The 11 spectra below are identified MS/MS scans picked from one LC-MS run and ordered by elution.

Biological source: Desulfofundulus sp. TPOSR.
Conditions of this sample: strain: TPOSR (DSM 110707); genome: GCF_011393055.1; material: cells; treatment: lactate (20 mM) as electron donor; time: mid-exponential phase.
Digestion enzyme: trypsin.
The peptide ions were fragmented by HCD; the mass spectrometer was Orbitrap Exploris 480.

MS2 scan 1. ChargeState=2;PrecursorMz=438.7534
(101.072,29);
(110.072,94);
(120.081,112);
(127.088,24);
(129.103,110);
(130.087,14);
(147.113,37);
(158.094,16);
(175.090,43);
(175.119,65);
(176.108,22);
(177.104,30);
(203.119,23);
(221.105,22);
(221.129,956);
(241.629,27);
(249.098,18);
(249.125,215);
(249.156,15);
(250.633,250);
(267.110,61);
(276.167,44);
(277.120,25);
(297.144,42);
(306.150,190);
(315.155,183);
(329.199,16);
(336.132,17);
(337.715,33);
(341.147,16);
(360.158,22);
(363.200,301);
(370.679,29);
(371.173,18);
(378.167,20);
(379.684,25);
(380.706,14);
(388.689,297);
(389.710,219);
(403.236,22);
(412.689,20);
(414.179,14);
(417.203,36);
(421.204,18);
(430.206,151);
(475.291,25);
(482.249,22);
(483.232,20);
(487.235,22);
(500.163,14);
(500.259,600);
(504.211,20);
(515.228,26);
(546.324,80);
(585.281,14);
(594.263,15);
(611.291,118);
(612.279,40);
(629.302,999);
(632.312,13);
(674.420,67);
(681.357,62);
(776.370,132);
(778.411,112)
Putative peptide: AMKAVSAAK [fairly confident]
Modified residues: none
Calculated monoisotopic mass: 875.4899 Da
Order not shown by the fragments: V5-A8
Fragment annotation:
m/z 147.113: y1
m/z 475.291: y5
m/z 546.324: y6
m/z 674.420: y7
m/z 337.715: y7(2+)
m/z 403.236: y8(2+)
m/z 129.103: y1-18
m/z 130.087: y1-17
m/z 329.199: y7-17(2+)
m/z 175.090: a2
Likely also present: TFEHSTR/2 at m/z 439.21, with y1 175.119, b2 249.125, y2 276.167, y3 363.200, b3 378.167, y4 500.259, b4 515.228, y5 629.302, y6 776.370

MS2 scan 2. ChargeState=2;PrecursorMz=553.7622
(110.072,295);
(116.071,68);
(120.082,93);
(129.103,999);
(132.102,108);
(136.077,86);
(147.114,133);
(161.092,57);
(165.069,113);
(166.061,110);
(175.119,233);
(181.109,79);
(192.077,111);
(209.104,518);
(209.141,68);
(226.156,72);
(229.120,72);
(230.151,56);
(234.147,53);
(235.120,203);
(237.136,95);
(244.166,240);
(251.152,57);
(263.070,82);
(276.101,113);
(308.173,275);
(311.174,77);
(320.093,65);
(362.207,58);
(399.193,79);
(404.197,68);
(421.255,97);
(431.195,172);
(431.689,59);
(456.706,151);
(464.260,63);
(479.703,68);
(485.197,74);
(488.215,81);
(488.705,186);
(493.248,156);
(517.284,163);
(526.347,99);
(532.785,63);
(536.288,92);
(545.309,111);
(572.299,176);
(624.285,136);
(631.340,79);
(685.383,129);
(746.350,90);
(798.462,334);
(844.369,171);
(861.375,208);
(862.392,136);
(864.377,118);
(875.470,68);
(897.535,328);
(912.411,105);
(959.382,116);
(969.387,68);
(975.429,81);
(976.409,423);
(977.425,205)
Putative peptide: M(ox)QKINDDNL [fairly confident]
Modified residues: oxidation on M1
Calculated monoisotopic mass: 1105.5074 Da
Protein: Methyl-accepting chemotaxis protein (MCP) signalling domain-containing protein (SAMN02745219_00169, A0A1M6AJB6)
Order not shown by the fragments: M1-Q2, N5-D6
Fragment annotation:
m/z 132.102: y1
m/z 276.101: b2
m/z 404.197: b3
m/z 517.284: b4
m/z 746.350: b6
m/z 861.375: b7
m/z 431.195: b7(2+)
m/z 975.429: b8
m/z 488.215: b8(2+)
m/z 229.120: y2-17
m/z 479.703: b8-17(2+)
Likely also present: AHVILPYHR/2 at m/z 553.32, with y1 175.119, b2 209.104, b3 308.173, b4 421.255, y4 572.299, y5 685.383, y6 798.462, y7 897.535

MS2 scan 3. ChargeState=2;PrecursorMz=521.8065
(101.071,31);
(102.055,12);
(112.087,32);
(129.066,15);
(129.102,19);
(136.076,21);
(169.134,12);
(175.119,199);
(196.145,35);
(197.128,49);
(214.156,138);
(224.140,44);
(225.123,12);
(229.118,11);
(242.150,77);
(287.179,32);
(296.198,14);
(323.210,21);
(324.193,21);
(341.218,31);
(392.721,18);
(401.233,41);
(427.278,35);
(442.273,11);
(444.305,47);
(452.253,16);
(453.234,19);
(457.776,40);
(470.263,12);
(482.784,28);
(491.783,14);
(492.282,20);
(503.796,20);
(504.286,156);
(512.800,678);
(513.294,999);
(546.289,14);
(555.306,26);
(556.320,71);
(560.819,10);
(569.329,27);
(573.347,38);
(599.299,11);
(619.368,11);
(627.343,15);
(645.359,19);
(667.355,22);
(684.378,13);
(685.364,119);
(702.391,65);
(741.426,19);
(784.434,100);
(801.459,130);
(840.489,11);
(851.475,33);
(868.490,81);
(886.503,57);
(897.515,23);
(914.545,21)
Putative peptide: QLVEELRR [confident]
Modified residues: none
Calculated monoisotopic mass: 1041.5931 Da
Protein: phosphoenolpyruvate carboxykinase (ATP) (SAMN02745219_01648, A0A1M6G6F9)
Order not shown by the fragments: L6-R7
Fragment annotation:
m/z 175.119: y1
m/z 444.305: y3
m/z 573.347: y4
m/z 287.179: y4(2+)
m/z 702.391: y5
m/z 801.459: y6
m/z 401.233: y6(2+)
m/z 914.545: y7
m/z 457.776: y7(2+)
m/z 242.150: b2
m/z 341.218: b3
m/z 470.263: b4
m/z 599.299: b5
m/z 868.490: b7
m/z 427.278: y3-17
m/z 556.320: y4-17
m/z 684.378: y5-18
m/z 685.364: y5-17
m/z 784.434: y6-17
m/z 392.721: y6-17(2+)
m/z 897.515: y7-17
m/z 224.140: b2-18
m/z 225.123: b2-17
m/z 323.210: b3-18
m/z 324.193: b3-17
m/z 452.253: b4-18
m/z 453.234: b4-17
m/z 101.071: a1
m/z 214.156: a2
m/z 512.800: parent-18(2+)
m/z 513.294: parent-17(2+)
m/z 229.118: int(VE)
m/z 102.055: Imm-E
m/z 112.087: Imm-R-17

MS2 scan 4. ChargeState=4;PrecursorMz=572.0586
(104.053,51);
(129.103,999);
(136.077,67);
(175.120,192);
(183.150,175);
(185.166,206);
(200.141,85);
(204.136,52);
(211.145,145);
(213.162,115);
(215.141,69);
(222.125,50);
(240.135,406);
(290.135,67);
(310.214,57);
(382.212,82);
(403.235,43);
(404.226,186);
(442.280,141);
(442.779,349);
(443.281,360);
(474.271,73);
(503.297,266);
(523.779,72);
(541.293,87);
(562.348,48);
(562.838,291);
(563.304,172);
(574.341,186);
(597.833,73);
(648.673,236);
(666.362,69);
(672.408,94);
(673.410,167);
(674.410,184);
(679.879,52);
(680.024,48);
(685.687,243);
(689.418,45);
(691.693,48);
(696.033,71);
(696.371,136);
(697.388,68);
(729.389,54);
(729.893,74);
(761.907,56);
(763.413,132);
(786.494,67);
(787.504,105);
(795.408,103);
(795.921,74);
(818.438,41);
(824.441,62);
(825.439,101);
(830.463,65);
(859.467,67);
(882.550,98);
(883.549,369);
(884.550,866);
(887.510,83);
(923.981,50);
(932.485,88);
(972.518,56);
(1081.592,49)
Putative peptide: AKLTAEYREKFANPYVASAR [fairly confident]
Modified residues: none
Calculated monoisotopic mass: 2284.1964 Da
Protein: Propionyl-CoA carboxylase beta chain (SAMN02745219_00417, A0A1M6BJH0)
Order not shown by the fragments: A1-K2, L3-N13, A17-A19
Fragment annotation:
m/z 175.120: y1
m/z 404.226: y4
m/z 503.297: y5
m/z 666.362: y6
m/z 763.413: y7
m/z 382.212: y7(2+)
m/z 696.033: y18(3+)
m/z 200.141: b2
m/z 761.907: b13(2+)
m/z 696.371: b12-17(2+)
m/z 136.077: Imm-Y

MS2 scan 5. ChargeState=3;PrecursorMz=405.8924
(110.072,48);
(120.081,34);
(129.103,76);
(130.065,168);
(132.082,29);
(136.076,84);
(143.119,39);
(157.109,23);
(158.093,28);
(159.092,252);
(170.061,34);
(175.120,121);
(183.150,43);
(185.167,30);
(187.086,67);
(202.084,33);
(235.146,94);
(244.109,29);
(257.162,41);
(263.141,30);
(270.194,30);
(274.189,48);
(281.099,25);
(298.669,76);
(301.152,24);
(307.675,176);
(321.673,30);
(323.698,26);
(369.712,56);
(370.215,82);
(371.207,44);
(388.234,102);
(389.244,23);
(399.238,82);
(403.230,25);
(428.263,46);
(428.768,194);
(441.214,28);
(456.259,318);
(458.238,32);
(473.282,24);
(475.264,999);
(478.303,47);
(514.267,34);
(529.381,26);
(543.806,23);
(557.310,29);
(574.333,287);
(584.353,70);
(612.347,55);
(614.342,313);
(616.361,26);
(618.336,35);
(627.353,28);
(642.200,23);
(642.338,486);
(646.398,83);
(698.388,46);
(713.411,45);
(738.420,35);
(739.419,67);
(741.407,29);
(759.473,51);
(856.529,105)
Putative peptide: RLEGWVSNVR [confident]
Modified residues: none
Calculated monoisotopic mass: 1214.6520 Da
Protein: S-layer homology domain-containing protein (SAMN02745219_01513, A0A1M6FQG8)
Order not shown by the fragments: R1-L2
Fragment annotation:
m/z 175.120: y1
m/z 274.189: y2
m/z 388.234: y3
m/z 475.264: y4
m/z 574.333: y5
m/z 270.194: b2
m/z 399.238: b3
m/z 456.259: b4
m/z 642.338: b5
m/z 321.673: b5(2+)
m/z 741.407: b6
m/z 371.207: b6(2+)
m/z 157.109: y1-18
m/z 158.093: y1-17
m/z 257.162: y2-17
m/z 458.238: y4-17
m/z 557.310: y5-17
m/z 428.263: a4
m/z 614.342: a5
m/z 713.411: a6
m/z 202.084: int(SN)
m/z 244.109: int(GW)
m/z 301.152: int(VSN)
m/z 159.092: Imm-W

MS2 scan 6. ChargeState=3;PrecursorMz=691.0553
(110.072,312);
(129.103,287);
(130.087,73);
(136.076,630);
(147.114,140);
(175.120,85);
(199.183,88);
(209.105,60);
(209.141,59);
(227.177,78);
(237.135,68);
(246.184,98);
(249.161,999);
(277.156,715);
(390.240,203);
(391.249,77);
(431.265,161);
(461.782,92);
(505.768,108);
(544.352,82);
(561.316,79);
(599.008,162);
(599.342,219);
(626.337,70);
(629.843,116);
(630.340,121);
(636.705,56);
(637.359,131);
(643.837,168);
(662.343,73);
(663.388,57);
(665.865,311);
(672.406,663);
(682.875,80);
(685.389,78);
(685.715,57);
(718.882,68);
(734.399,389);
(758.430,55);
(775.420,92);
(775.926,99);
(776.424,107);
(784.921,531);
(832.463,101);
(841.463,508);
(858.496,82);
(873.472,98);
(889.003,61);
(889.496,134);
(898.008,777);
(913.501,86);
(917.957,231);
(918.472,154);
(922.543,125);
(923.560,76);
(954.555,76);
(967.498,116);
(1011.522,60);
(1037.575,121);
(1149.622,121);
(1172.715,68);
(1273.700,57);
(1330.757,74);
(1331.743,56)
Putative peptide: YIILTHGHVDHIGALGQVK [confident]
Modified residues: none
Calculated monoisotopic mass: 2070.1374 Da
Protein: Glyoxylase, beta-lactamase superfamily II (SAMN02745219_02307, A0A1M6IEQ9)
Order not shown by the fragments: H8-V9, G13-A14, G16-Q17
Fragment annotation:
m/z 147.114: y1
m/z 246.184: y2
m/z 431.265: y4
m/z 544.352: y5
m/z 672.406: y7
m/z 922.543: y9
m/z 461.782: y9(2+)
m/z 1037.575: y10
m/z 1273.700: y12
m/z 637.359: y12(2+)
m/z 1330.757: y13
m/z 665.865: y13(2+)
m/z 734.399: y14(2+)
m/z 784.921: y15(2+)
m/z 841.463: y16(2+)
m/z 561.316: y16(3+)
m/z 898.008: y17(2+)
m/z 599.008: y17(3+)
m/z 954.555: y18(2+)
m/z 636.705: y18(3+)
m/z 277.156: b2
m/z 390.240: b3
m/z 1149.622: b10
m/z 643.837: b11(2+)
m/z 913.501: b17(2+)
m/z 129.103: y1-18
m/z 130.087: y1-17
m/z 775.926: y15-18(2+)
m/z 776.424: y15-17(2+)
m/z 832.463: y16-18(2+)
m/z 889.003: y17-18(2+)
m/z 889.496: y17-17(2+)
m/z 249.161: a2
m/z 685.389: parent-17(3+)
m/z 199.183: int(II-28)
m/z 209.141: int(HV-28)
m/z 227.177: int(II)
m/z 237.135: int(HV)
m/z 110.072: Imm-H
m/z 136.076: Imm-Y
m/z 599.342: y17(3+) 13C

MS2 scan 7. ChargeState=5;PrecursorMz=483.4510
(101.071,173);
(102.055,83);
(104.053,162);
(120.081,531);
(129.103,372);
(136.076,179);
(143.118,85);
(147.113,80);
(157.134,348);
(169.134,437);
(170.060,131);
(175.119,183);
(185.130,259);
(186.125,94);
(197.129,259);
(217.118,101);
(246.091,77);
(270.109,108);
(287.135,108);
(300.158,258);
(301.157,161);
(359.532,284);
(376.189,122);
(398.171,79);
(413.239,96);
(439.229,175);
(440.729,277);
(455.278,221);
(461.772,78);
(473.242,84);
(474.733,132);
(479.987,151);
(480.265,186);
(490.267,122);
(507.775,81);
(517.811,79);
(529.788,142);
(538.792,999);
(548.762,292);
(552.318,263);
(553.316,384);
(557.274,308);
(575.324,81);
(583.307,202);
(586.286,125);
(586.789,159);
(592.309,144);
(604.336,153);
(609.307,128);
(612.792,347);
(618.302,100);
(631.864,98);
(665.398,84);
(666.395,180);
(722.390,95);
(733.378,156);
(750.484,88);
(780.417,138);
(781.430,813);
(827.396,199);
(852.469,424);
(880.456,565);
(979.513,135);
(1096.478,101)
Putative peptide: SEKPHFTPGDQLPVFETEKAR [fairly confident]
Modified residues: none
Calculated monoisotopic mass: 2412.2074 Da
Protein: Predicted amidohydrolase (SAMN02745219_02500, A0A1M6J4A2)
Order not shown by the fragments: S1-T7, P8-D10, T17-A20
Fragment annotation:
m/z 175.119: y1
m/z 604.336: y5
m/z 733.378: y6
m/z 880.456: y7
m/z 440.729: y7(2+)
m/z 979.513: y8
m/z 490.267: y8(2+)
m/z 538.792: y9(2+)
m/z 359.532: y9(3+)
m/z 827.396: b7
m/z 548.762: b10(2+)
m/z 612.792: b11(2+)
m/z 529.788: y9-18(2+)
m/z 270.109: int(PGD)
m/z 376.189: int(VFE)
m/z 398.171: int(PGDQ)
m/z 473.242: int(PVFE)
m/z 101.071: Imm-Q
m/z 102.055: Imm-E
m/z 120.081: Imm-F

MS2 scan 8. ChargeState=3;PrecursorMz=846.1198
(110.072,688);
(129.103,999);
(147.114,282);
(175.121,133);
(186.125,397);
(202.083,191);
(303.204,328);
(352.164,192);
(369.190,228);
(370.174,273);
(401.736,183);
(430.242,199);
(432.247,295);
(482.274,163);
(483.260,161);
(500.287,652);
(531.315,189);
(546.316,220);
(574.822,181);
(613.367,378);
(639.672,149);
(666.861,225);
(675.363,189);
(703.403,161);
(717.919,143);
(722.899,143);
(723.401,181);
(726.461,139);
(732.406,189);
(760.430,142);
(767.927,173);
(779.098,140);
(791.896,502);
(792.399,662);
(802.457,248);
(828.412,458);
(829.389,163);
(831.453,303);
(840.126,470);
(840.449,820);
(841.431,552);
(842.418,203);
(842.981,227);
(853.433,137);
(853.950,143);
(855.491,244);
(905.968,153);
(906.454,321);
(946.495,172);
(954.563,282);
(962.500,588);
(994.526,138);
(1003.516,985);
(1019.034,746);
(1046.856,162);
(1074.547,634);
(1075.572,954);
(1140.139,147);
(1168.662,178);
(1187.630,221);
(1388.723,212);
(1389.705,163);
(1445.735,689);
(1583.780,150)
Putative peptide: SNGKLIIEVHGGGSLAGDQTAVEGVK [confident]
Modified residues: none
Calculated monoisotopic mass: 2535.3293 Da
Protein: DctP family TRAP transporter solute-binding subunit (GFC01_00345, A0A6N7IM54)
Order not shown by the fragments: S1-N2, G3-K4, G12-S14, T20-A21, G24-V25
Fragment annotation:
m/z 147.114: y1
m/z 303.204: y3
m/z 432.247: y4
m/z 531.315: y5
m/z 703.403: y7
m/z 831.453: y8
m/z 946.495: y9
m/z 1003.516: y10
m/z 1074.547: y11
m/z 1187.630: y12
m/z 1388.723: y15
m/z 1445.735: y16
m/z 791.896: y17(2+)
m/z 841.431: y18(2+)
m/z 905.968: y19(2+)
m/z 962.500: y20(2+)
m/z 1019.034: y21(2+)
m/z 1075.572: y22(2+)
m/z 779.098: y24(3+)
m/z 202.083: b2
m/z 500.287: b5
m/z 613.367: b6
m/z 726.461: b7
m/z 855.491: b8
m/z 954.563: b9
m/z 546.316: b10(2+)
m/z 574.822: b11(2+)
m/z 675.363: b14(2+)
m/z 853.433: b18(2+)
m/z 129.103: y1-18
m/z 369.190: b4-18
m/z 370.174: b4-17
m/z 482.274: b5-18
m/z 483.260: b5-17
m/z 666.861: b14-17(2+)
m/z 722.899: b15-18(2+)
m/z 723.401: b15-17(2+)
m/z 994.526: b21-18(2+)
m/z 840.126: parent-18(3+)
m/z 840.449: parent-17(3+)
m/z 186.125: int(GK)
m/z 110.072: Imm-H
m/z 792.399: y17(2+) 13C

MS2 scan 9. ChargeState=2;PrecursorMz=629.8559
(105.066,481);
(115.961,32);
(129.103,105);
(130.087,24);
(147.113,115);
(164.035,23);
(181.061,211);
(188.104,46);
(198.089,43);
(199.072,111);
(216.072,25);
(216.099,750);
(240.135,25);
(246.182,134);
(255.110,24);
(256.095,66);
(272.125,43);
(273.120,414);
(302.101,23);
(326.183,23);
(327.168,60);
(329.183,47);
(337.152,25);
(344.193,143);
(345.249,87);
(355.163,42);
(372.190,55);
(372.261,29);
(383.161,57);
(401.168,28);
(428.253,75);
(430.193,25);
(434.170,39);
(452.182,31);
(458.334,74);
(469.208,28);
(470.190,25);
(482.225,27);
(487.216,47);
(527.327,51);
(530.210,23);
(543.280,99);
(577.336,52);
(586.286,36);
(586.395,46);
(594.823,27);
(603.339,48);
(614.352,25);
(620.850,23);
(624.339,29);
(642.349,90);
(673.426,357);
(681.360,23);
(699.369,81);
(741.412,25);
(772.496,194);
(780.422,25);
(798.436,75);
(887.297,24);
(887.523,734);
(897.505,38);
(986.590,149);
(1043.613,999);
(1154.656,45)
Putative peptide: SQGVDVSQLVVK [confident]
Modified residues: none
Calculated monoisotopic mass: 1257.6929 Da
Order not shown by the fragments: S1-Q2
Fragment annotation:
m/z 147.113: y1
m/z 246.182: y2
m/z 345.249: y3
m/z 458.334: y4
m/z 586.395: y5
m/z 673.426: y6
m/z 772.496: y7
m/z 887.523: y8
m/z 986.590: y9
m/z 1043.613: y10
m/z 216.099: b2
m/z 273.120: b3
m/z 372.190: b4
m/z 487.216: b5
m/z 586.286: b6
m/z 129.103: y1-18
m/z 130.087: y1-17
m/z 1154.656: y11-17
m/z 577.336: y11-18(2+)
m/z 198.089: b2-18
m/z 199.072: b2-17
m/z 255.110: b3-18
m/z 256.095: b3-17
m/z 355.163: b4-17
m/z 469.208: b5-18
m/z 470.190: b5-17
m/z 188.104: a2
m/z 344.193: a4
m/z 620.850: parent-18(2+)
m/z 272.125: int(GVD)
m/z 329.183: int(SQL)
m/z 428.253: int(VSQL)
m/z 430.193: int(DVSQ)

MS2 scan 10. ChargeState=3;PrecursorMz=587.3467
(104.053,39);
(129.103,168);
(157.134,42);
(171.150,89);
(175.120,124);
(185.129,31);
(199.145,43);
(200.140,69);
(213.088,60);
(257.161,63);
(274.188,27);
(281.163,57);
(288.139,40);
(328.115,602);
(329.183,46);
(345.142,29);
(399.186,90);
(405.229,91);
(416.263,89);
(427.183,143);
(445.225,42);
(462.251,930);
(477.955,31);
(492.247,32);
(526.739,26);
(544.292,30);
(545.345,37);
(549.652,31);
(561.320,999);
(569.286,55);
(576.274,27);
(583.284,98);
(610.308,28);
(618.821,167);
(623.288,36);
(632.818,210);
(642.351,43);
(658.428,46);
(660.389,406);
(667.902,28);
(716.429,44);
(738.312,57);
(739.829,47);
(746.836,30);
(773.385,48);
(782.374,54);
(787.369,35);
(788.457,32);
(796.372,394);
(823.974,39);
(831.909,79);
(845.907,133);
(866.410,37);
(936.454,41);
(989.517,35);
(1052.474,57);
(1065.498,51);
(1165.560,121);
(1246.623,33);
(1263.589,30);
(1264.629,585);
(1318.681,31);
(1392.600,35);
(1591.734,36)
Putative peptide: LAGSPHGLANALLKLER [fairly confident]
Modified residues: none
Calculated monoisotopic mass: 1759.0105 Da
Protein: Protease HtpX homolog (htpX, A0A1M6MHD0)
Order not shown by the fragments: G3-S4, H6-A11, K14-E16
Fragment annotation:
m/z 175.120: y1
m/z 545.345: y4
m/z 658.428: y5
m/z 667.902: y12(2+)
m/z 716.429: y13(2+)
m/z 788.457: y15(2+)
m/z 823.974: y16(2+)
m/z 549.652: y16(3+)
m/z 185.129: b2
m/z 329.183: b4
m/z 989.517: b11
m/z 157.134: a2
Likely also present: AKEYMDKGELVPDDVVVGMVR/4 at m/z 588.30, with b2 200.140, y2 274.188, y3 405.229, y4 462.251, b4 492.247, y5 561.320, b5 623.288, y6 660.389, b6 738.312, b7 866.410, b9 1052.474, b10 1165.560, b11 1264.629, b14 1591.734

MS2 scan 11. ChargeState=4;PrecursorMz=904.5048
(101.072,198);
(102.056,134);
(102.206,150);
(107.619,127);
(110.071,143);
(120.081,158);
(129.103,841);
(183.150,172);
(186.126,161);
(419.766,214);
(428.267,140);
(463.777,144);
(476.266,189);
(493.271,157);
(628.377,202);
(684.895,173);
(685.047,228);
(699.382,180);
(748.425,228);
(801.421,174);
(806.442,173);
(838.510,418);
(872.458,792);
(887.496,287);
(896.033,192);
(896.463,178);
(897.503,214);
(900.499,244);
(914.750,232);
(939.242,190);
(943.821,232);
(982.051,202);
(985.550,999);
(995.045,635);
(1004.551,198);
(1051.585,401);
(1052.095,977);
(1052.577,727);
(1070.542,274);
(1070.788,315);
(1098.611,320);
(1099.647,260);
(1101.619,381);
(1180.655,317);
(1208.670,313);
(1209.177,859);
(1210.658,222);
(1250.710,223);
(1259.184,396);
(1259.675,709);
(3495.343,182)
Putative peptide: KAMLEDIAILTGGTVISEELGLKLDKATIDMLGR [fairly confident]
Modified residues: none
Calculated monoisotopic mass: 3613.9675 Da
Protein: Chaperonin GroEL (groEL, A0A1M6E6S5)
Order not shown by the fragments: K1-I7, G12-V15, S17-D25, K26-D30, M31-R34
Fragment annotation:
m/z 476.266: y4
m/z 1004.551: y9
m/z 995.045: y18(2+)
m/z 1051.585: y19(2+)
m/z 1208.670: y23(2+)
m/z 1259.184: y24(2+)
m/z 801.421: b7
m/z 872.458: b8
m/z 985.550: b9
m/z 493.271: b9(2+)
m/z 1098.611: b10
m/z 699.382: b14-17(2+)
m/z 748.425: b15-18(2+)
m/z 102.056: Imm-E
m/z 1052.095: y19(2+) 13C
m/z 1209.177: y23(2+) 13C
m/z 1259.675: y24(2+) 13C